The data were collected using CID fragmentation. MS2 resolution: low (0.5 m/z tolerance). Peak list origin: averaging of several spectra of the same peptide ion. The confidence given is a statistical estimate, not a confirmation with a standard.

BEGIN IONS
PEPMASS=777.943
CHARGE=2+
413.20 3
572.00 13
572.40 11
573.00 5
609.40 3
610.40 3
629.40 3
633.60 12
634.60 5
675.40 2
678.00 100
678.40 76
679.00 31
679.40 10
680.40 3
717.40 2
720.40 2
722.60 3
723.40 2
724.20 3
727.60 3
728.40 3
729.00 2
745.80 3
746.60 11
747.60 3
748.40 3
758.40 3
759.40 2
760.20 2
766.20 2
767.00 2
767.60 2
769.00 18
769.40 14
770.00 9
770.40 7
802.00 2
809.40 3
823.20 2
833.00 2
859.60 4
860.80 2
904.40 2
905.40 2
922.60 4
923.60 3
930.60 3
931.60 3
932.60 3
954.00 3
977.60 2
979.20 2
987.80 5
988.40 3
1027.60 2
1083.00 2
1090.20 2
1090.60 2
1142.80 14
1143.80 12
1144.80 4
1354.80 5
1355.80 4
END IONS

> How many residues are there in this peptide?
Length: 14 residues.

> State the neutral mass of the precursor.
The m/z less the proton mass (1.00728), all multiplied by 2, is 1553.871 Da.

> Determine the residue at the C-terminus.
Residue: lysine (K).

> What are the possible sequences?
VTPDPDALLPYIIK 99%

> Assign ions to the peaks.
b4 at 413.20, y10++ at 572.00, y5 at 633.60, y5 iso1 at 634.60, y12++ at 678.00, y6 at 746.60, y6 iso1 at 747.60, p-H2O++ at 769.00, b8 at 809.40, y7 at 859.60, b9 at 922.60, y8 at 930.60, y10 at 1142.80, y10 iso1 at 1143.80, y12 at 1354.80, y12 iso1 at 1355.80